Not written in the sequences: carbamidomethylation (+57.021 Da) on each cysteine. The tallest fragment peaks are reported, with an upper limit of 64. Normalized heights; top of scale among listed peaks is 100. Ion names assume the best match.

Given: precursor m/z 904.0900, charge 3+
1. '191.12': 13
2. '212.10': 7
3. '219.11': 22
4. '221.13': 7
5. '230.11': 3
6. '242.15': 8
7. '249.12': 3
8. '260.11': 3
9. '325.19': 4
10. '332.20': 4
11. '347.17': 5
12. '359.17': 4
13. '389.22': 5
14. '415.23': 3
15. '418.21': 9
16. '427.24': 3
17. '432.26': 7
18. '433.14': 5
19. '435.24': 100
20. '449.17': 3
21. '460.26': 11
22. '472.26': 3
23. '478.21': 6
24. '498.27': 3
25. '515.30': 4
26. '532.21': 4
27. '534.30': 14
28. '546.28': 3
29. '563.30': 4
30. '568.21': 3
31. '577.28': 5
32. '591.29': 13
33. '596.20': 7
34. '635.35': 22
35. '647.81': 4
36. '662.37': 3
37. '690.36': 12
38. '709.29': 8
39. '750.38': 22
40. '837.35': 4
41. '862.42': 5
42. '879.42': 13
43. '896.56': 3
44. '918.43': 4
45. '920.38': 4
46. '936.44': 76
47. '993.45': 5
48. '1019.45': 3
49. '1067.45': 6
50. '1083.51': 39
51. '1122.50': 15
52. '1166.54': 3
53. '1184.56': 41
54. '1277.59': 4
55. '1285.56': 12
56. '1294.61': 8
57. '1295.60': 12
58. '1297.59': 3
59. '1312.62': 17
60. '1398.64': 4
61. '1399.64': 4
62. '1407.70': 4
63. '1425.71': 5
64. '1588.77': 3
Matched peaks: y3 +PYR (435.24); y4 +V (534.30); y5 +T (635.35); y6 +D (750.38); y7 +E (879.42); y8 +G (936.44); y9 +F (1083.51); y10 +T (1184.56); y11 +Q (1312.62); y12 +L (1425.71); y13 +Y (1588.77); b2 +AF (219.11); b3 +I (332.20); b4 +G (389.22); b5 +A (460.26); b6 +M (591.29); b7 +V (690.36); b9 +N(+0.98)G (862.42); b10 +M (993.45); b11 +E (1122.50); b12 +Y (1285.56); b13 +L (1398.64); y3-NH3 (418.21); y8-H2O (918.43); y10-H2O (1166.54); y11-H2O (1294.61); y11-NH3 (1295.60); y11-H2O++ (647.81); y12-H2O (1407.70); a2 (191.12); a5 (432.26); a6 (563.30); a7 (662.37); internal QT-H2O (212.10); internal TF-CO (221.13); internal QT (230.11); internal LQ (242.15); internal TF (249.12); internal GAM (260.11); internal GAMV (359.17); internal N(+0.98)GME (433.14); internal FGED (449.17); b13 13C (1399.64)
Leading candidate: AFIGAMVN(+0.98)GMEYLQTFGEDTVPYR
How sure: 95%
Elemental formula: C122H180N28O38S2; Monoisotopic mass: 2709.2455 Da; Backbone bonds with an ion: 19 of 23; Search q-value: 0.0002; Species: Synechocystis sp.

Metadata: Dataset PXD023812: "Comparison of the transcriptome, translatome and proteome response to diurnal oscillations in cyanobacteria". The sample analysed here came from Synechocystis sp. PCC 6803 substr. GT-I. Experimental condition: strain: PCC 6803 substrain GT-I; material: cells; medium: BG-11; setting: turbidostat photobioreactor, artificial day-night light regime, 7% CO2. Digestion: trypsin. Acquisition details: instrument Q Exactive HF, fragmentation HCD.